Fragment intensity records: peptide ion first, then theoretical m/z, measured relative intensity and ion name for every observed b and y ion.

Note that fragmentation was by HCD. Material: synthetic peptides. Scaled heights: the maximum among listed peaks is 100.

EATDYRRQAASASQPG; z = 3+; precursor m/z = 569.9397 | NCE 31
173.0921=81% y2
201.0870=1% b2
301.1506=1% y3
510.7465=1% b8++
581.7836=1% b10++
617.2889=1% y7
625.2996=2% b11++
660.8182=6% b12++
703.8422=7% y13++
704.3342=27% b13++
754.3660=53% y14++
768.3635=100% b14++

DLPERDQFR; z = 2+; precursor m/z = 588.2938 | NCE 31
175.1190=11% y1
229.1183=2% b2
322.1874=1% y2
361.1906=7% y5++
450.2459=13% y3
474.2383=11% y7++
530.7803=100% y8++
565.2729=3% y4
611.3148=5% b5
726.3417=8% b6
854.4003=2% b7
1001.4687=2% b8

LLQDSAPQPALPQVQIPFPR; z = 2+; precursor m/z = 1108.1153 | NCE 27
175.1190=7% y1
272.1717=15% y2
516.2929=48% y4
628.3301=15% b6
629.3770=8% y5
757.4355=9% y6
794.4539=10% y14++
853.4414=17% b8
1081.6152=100% y9
1134.6154=26% b11
1194.6993=14% y10
1362.7892=55% y12
1587.9005=32% y14

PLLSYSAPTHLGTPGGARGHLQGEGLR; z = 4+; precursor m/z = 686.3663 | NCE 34
175.1190=12% y1
211.1441=98% b2
324.2282=17% b3
345.2245=14% y3
411.2602=7% b4
455.2487=1% y8++
468.9200=3% y14+++
531.2885=3% y5
534.2797=6% b10++
561.8100=1% y10++
574.3235=2% b5
590.8217=1% b11++
597.3286=1% y11++
604.9907=21% y18+++
619.3324=1% b12++
625.8392=1% y12++
638.6733=4% y19+++
654.3500=5% y13++
659.3471=5% y6
661.3555=2% b6
671.0242=30% y20+++
694.7032=13% y21+++
695.3727=11% b21+++
702.8763=49% y14++
718.3826=3% b14++
723.7139=13% y22+++
732.3926=3% b7
753.4002=10% y15++
778.0684=14% y23+++
781.9109=100% y16++
807.0790=29% y24+++
829.4454=5% b8
838.4530=51% y17++
844.7737=21% y25+++
882.4684=4% y26+++
906.9824=16% y18++
909.4901=1% y8
930.4931=1% b9
957.5063=10% y19++
966.5115=4% y9
1006.0327=56% y20++
1041.5513=9% y21++
1042.5554=4% b21++
1067.5520=1% b10
1085.0673=13% y22++
1166.5989=2% y23++
1210.1149=5% y24++

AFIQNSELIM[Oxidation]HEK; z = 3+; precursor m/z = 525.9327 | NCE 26
147.1128=2% y1
207.1108=1% y3++
219.1128=39% b2
276.1554=2% y2
280.6285=1% y4++
332.1969=4% b3
337.1705=1% y5++
393.7126=2% y6++
413.2143=3% y3
458.2339=1% y7++
460.2554=1% b4
501.7499=4% y8++
558.7713=21% y9++
560.2497=7% y4
574.2984=1% b5
622.8006=44% y10++
650.8214=1% b11++
661.3304=1% b6
673.3338=6% y5
679.3427=100% y11++
715.3427=1% b12++
752.8768=8% y12++
786.4178=4% y6
790.3730=1% b7
903.4570=1% b8
915.4604=2% y7
1002.4924=3% y8
1116.5354=7% y9
1244.5940=1% y10

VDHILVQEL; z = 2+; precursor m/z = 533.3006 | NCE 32
132.1019=51% y1
261.1445=7% y2
289.6685=2% b5++
339.2027=3% b6++
352.1616=61% b3
389.2031=2% y3
403.2320=2% b7++
465.2456=67% b4
467.7533=1% b8++
578.3297=100% b5
677.3981=67% b6
805.4567=22% b7
934.4993=12% b8

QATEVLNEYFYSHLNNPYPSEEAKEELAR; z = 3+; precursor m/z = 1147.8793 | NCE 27
175.1190=13% y1
200.1030=43% b2
246.1561=4% y2
301.1506=16% b3
359.2401=9% y3
430.1932=30% b4
488.2827=10% y4
529.2617=32% b5
617.3253=10% y5
629.8173=52% y11++
642.3457=13% b6
711.3490=5% y12++
745.4203=9% y6
756.3887=5% b7
759.8754=43% y13++
816.4574=9% y7
816.8969=17% y14++
873.9183=8% y15++
885.4312=7% b8
930.4603=10% y16++
945.5000=11% y8
962.4472=5% b16++
998.9898=14% y17++
1042.5059=21% y18++
1048.4945=6% b9
1074.5426=4% y9
1092.5052=3% b18++
1124.0375=15% y19++
1161.5746=7% y10
1197.5717=17% y20++
1258.6273=100% y11
1279.1034=22% y21++
1343.6246=14% y22++
1349.1088=3% b23++
1400.6461=31% y23++
1421.6907=7% y12
1457.1881=25% y24++
1506.7223=12% y25++
1518.7434=28% y13
1571.2437=5% y26++
1621.7675=8% y27++
1632.7864=6% y14
1746.8293=7% y15

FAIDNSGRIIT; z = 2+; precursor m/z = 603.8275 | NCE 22
120.0655=8% y1
219.1128=41% b2
233.1496=13% y2
332.1969=12% b3
346.2336=2% y3
380.7192=1% y7++
431.2143=13% b8++
438.2327=1% y8++
447.2238=10% b4
487.7563=100% b9++
494.7747=28% y9++
502.3347=1% y4
530.2933=34% y10++
544.2984=63% b10++
559.3562=11% y5
561.2667=4% b5
646.3882=10% y6
648.2988=2% b6
705.3203=1% b7
760.4312=13% y7
861.4213=6% b8
875.4581=31% y8
974.5054=32% b9
988.5422=19% y9
1059.5793=3% y10
1087.5895=5% b10

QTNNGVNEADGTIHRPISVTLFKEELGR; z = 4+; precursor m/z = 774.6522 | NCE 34
175.1190=100% y1
230.1135=24% b2
345.2245=27% y3
439.7402=17% y7++
458.1994=26% b4
474.2671=32% y4
603.3097=76% y5
685.0566=26% y18+++
731.4046=68% y6
828.1064=44% y22+++
878.4730=88% y7
891.5047=51% y15++
1027.0813=41% y18++
1084.5947=23% y19++
1092.6047=25% y9
1120.1133=28% y20++
1241.6561=33% y22++

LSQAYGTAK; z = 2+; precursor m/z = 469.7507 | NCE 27
147.1128=12% y1
201.1234=43% b2
218.1499=14% y2
270.1448=7% y5++
319.1976=6% y3
329.1819=8% b3
369.6927=13% y7++
376.2191=35% y4
400.2191=10% b4
413.2087=16% y8++
539.2824=52% y5
610.3195=91% y6
721.3515=41% b7
738.3781=65% y7
825.4101=100% y8

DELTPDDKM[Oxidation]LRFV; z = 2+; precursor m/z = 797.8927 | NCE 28
245.0768=78% b2
265.1547=2% y2
358.1609=58% b3
405.2387=1% y6++
421.2558=5% y3
459.2086=53% b4
462.7522=4% y7++
520.2657=3% y8++
534.3398=5% y4
568.7921=100% y9++
619.3159=41% y10++
665.8190=6% b11++
675.8579=18% y11++
681.3752=6% y5
739.3532=4% b12++
740.3792=13% y12++
786.3152=2% b7
809.4702=15% y6
924.4971=10% y7
1039.5240=5% y8
1136.5769=90% y9
1237.6245=12% y10
1350.7086=2% y11

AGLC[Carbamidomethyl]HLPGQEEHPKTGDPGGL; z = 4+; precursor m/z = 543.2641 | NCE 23
129.0659=9% b2
132.1019=30% y1
189.1234=31% y2
242.1499=3% b3
246.1448=2% y3
270.1234=2% b5++
326.6654=11% b6++
343.1976=33% y4
375.1918=2% b7++
402.1806=1% b4
403.7025=1% b8++
421.2243=5% y9++
443.8717=2% b12+++
458.2245=1% y5
467.7318=2% b9++
489.7538=1% y10++
506.9109=19% y15+++
515.2460=1% y6
532.2531=4% b10++
539.2395=17% b5
544.6057=2% y16+++
552.6035=1% b15+++
554.2751=4% y11++
571.6106=1% b16+++
590.2919=5% y17+++
596.7744=1% b11++
609.9529=39% b17+++
616.2937=1% y7
618.7964=3% y12++
642.3038=5% b18+++
643.6355=28% y18+++
652.3235=22% b6
661.3110=61% b19+++
665.3038=9% b12++
680.3182=100% b20+++
681.3302=55% y19+++
682.8257=2% y13++
700.3373=70% y20+++
711.3364=9% y14++
713.8303=1% b13++
759.8628=48% y15++
806.3978=1% b8
816.4048=2% y16++
841.4414=7% y9
856.9123=2% b16++
884.9343=3% y17++
914.4258=4% b17++
934.4564=1% b9
962.9521=1% b18++
978.5003=1% y10
1063.4989=1% b10
1192.5415=1% b11
1329.6005=1% b12

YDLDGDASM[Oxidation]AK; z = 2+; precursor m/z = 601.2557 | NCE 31
147.1128=3% y1
218.1499=5% y2
279.0975=100% b2
365.1853=8% y3
392.1816=6% b3
405.6685=1% y8++
452.2173=15% y4
462.2106=3% y9++
507.2086=7% b4
523.2545=29% y5
564.2300=1% b5
638.2814=10% y6
679.2570=1% b6
695.3029=66% y7
810.3298=74% y8
923.4139=48% y9
1038.4408=25% y10